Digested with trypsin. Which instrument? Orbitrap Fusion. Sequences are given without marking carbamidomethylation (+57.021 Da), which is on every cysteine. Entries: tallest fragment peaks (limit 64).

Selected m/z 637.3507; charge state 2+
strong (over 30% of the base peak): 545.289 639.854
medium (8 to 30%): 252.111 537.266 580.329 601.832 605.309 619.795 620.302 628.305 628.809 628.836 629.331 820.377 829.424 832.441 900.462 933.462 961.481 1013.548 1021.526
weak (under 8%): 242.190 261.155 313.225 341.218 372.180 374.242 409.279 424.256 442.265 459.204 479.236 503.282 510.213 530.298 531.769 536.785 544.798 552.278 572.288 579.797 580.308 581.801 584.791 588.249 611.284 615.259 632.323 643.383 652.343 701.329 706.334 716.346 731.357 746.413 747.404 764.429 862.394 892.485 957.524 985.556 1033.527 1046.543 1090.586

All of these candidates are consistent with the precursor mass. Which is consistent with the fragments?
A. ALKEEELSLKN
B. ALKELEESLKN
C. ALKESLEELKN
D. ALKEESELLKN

The answer is C, ALKESLEELKN. Matched b and y ions per candidate: 10 for A, 10 for B, 12 for C and 10 for D.

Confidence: 99%
Identified fragments:
- y2, 261.155
- b3, 313.225
- y3, 374.242
- b4-H2O, 424.256
- b4, 442.265
- int ESLE, 459.204
- y4, 503.282
- y9-NH3++, 536.785
- y9++, 545.289
- y10++, 601.832
- prec-NH3++, 628.836
- y5, 632.323
- y7, 832.441
- b8, 900.462
- y8, 961.481
- a9, 985.556
- b9, 1013.548
Further peaks fit a co-eluting peptide: NHEQLVTEFR (2+), giving b2 252.111, y4 552.278, y6 764.429, y7 892.485, y8 1021.526